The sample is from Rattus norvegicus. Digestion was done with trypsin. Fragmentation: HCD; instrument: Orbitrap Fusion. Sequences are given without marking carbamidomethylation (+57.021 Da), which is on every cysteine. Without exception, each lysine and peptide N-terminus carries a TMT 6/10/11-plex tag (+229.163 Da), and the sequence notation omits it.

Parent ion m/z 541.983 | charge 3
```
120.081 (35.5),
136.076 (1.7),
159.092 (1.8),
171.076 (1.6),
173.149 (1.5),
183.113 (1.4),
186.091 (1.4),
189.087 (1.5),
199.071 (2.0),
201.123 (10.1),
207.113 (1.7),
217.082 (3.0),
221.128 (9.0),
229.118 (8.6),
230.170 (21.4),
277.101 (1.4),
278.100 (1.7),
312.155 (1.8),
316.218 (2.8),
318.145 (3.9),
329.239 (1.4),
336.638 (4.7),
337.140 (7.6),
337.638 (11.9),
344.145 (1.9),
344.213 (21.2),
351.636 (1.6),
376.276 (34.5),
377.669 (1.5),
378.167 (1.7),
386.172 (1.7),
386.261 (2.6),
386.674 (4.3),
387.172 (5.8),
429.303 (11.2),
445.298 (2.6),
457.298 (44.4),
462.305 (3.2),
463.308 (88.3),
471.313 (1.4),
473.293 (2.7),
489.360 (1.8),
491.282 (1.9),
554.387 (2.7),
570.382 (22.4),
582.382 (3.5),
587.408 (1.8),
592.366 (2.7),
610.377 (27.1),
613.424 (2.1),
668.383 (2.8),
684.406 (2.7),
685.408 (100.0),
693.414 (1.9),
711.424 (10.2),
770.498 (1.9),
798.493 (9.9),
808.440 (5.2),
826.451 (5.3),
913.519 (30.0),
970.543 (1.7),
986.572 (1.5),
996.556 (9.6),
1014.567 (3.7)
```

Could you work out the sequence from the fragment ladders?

The precursor ion (m/z 541.983, charge 3+) has a neutral mass of 1622.927 Da.

y series | from C-terminus | start H2O + H+ (19.018):
y1 376.276: +357.258 = K(+229.16)
y2 463.308: +87.032 = S
y3 610.377: +147.069 = F
y4 711.424: +101.047 = T
y5 826.451: +115.027 = D
From the last y ion to the intact peptide (MH+): 797.48 = a gap of unknown composition

Starting from a proton (1.007), the b series reads from the N-terminus:
b1 344.213: +343.206 = N with the terminal +229.16
b2 457.298: +113.085 = L/I
b3 570.382: +113.084 = L/I
b4 685.408: +115.026 = D
b5 798.493: +113.085 = L/I
b6 913.519: +115.026 = D
b7 1014.567: +101.048 = T
Going from the last b ion to the whole peptide (MH+ minus water): 591.36 = a gap of unknown composition

Sequence matched: NLLDLDTFSK (theoretical mass 1622.929 Da). These steps cannot tell L from I.

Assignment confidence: 99%
Fragment matches: 120.081 F immonium | 189.087 int DT-CO | 199.071 int DT-H2O | 201.123 int LD-CO | 217.082 int DT | 229.118 int LD | 230.170 tag ion | 316.218 a1 | 344.145 int DLD | 344.213 b1 | 376.276 y1 | 429.303 a2 | 445.298 y2-H2O | 457.298 b2 | 463.308 y2 | 570.382 b3 | 592.366 y3-H2O | 610.377 y3 | 668.383 b4-NH3 | 685.408 b4 | 693.414 y4-H2O | 711.424 y4 | 770.498 a5 | 798.493 b5 | 808.440 y5-H2O | 826.451 y5 | 913.519 b6 | 986.572 a7 | 996.556 b7-H2O | 1014.567 b7